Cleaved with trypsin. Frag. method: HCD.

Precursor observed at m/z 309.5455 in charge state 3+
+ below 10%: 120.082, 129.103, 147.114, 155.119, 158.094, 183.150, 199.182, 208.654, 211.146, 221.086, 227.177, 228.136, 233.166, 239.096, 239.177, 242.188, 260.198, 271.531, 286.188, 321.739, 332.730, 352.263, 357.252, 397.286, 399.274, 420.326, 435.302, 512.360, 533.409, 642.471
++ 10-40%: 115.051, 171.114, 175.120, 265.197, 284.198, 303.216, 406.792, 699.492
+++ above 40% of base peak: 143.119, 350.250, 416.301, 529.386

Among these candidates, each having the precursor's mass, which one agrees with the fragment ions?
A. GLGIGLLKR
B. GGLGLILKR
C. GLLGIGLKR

B = GGLGLILKR.

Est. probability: 99%
Peak assignments: internal GL-CO (143.12), y6++ (350.25), y4 (529.39), y3 (416.30), y6 (699.49), y1 (175.12), y4++ (265.20), internal GL (171.11), y2 (303.22), b2 (115.05), y7++ (406.79), internal LGL (284.20), y5++ (321.74), internal LI-CO (199.18), y5 (642.47), y2-NH3 (286.19), b3 (228.14), y3-NH3 (399.27), y7+++ (271.53), internal LI (227.18), y8++ (435.30), y4-NH3 (512.36), internal LK (242.19), y3++ (208.65), y1-NH3 (158.09), internal LGLI (397.29)